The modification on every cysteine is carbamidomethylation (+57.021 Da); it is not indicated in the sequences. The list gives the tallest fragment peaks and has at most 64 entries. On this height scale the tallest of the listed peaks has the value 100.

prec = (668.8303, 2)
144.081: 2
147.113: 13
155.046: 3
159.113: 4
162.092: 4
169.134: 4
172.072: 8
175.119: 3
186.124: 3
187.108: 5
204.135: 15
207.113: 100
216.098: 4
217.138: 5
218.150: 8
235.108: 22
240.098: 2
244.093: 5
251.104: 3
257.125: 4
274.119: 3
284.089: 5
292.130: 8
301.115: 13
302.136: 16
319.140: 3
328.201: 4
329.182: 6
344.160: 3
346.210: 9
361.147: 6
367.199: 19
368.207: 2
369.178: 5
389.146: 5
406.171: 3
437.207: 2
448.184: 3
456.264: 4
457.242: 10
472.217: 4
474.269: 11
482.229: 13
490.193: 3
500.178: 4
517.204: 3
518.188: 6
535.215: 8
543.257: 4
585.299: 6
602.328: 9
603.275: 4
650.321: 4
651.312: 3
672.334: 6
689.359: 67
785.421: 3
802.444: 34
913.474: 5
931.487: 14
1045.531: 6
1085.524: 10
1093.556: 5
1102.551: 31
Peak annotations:
* 147.113 = y1 +K
* 218.150 = y2 +A
* 346.210 = y3 +Q
* 474.269 = y4 +Q
* 602.328 = y5 +Q
* 689.359 = y6 +S
* 802.444 = y7 +I
* 931.487 = y8 +E
* 1045.531 = y9 +N
* 1102.551 = y10 +G
* 235.108 = b2 +SF
* 292.130 = b3 +G
* 406.171 = b4 +N
* 535.215 = b5 +E
* 328.201 = y3-H2O
* 329.182 = y3-NH3
* 457.242 = y4-NH3
* 585.299 = y5-NH3
* 672.334 = y6-NH3
* 785.421 = y7-NH3
* 913.474 = y8-H2O
* 1085.524 = y10-NH3
* 274.119 = b3-H2O
* 389.146 = b4-NH3
* 517.204 = b5-H2O
* 518.188 = b5-NH3
* 207.113 = a2
* 172.072 = internal GN
* 216.098 = internal SQ
* 244.093 = internal NE
* 257.125 = internal QQ
* 301.115 = internal GNE
* 319.140 = internal FGN
* 344.160 = internal SQQ
* 448.184 = internal FGNE
* 472.217 = internal SQQQ
Sequence: SFGNEISQQQAK
Assignment confidence: 99%
Mods: none; Chemical formula: C56H89N17O21; Error: +3.1 ppm; Share of listed intensity explained: 75%; Cleavages seen: 10 of 11; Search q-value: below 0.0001; Neutral mass: 1335.646 Da

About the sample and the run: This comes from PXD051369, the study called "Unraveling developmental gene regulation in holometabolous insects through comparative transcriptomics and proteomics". Taxon: Bombyx mori. Proteins were subjected to digestion with trypsin. Acquisition details: instrument Orbitrap Exploris 480, fragmentation HCD.